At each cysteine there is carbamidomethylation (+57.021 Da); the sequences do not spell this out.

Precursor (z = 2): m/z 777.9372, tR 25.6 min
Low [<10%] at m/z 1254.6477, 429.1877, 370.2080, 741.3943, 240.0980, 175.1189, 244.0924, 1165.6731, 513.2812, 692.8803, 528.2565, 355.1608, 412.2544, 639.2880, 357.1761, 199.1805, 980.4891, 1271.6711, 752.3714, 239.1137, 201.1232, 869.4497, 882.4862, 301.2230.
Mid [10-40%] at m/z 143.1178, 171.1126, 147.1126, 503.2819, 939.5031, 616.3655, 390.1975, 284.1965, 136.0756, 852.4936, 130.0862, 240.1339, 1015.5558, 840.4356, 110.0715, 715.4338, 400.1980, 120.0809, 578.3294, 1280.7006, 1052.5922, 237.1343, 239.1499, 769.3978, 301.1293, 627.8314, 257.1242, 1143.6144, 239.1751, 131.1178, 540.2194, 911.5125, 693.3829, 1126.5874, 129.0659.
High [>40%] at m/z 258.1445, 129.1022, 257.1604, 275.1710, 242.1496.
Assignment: GLLQQYHVILDQK
Probability: 0.99
Modified residues: none
Molecular formula: C71H115N19O20
Monoisotopic mass: 1553.8566 Da
Matched intensity: 81%
Cleavages seen: 11 of 12
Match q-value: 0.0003
Neutral mass: 1553.860 Da
Residues whose order the peaks leave open: G1-L2
Peak labels:
- y1, 147.11
- y2, 275.17
- y3, 390.20
- y4, 503.28
- y5, 616.37
- y6, 715.43
- y7, 852.49
- y8, 1015.56
- y9, 1143.61
- y10, 1271.67
- y11²⁺, 692.88
- b2, 171.11
- b3, 284.20
- b4, 412.25
- b7, 840.44
- b8, 939.50
- b9, 1052.59
- b10, 1165.67
- b11, 1280.70
- y1-H2O, 129.10
- y1-NH3, 130.09
- y2-H2O, 257.16
- y2-NH3, 258.14
- y9-NH3, 1126.59
- y10-NH3, 1254.65
- y10-NH3²⁺, 627.83
- a2, 143.12
- a8, 911.51
- internal-HV, 237.13
- internal-LQ, 242.15
- internal-DQ, 244.09
- internal-QQ, 257.12
- internal-YH, 301.13
- internal-LDQ, 357.18
- internal-LQQ, 370.21
- internal-YHV, 400.20
- internal-QYH, 429.19
- internal-YHVI, 513.28
- internal-QYHV, 528.26
- imm. H, 110.07
- imm. Y, 136.08
- y11²⁺ 13C, 693.38

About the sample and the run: The digesting enzyme was trypsin. Instrument used: Q Exactive. Fragmentation used: HCD.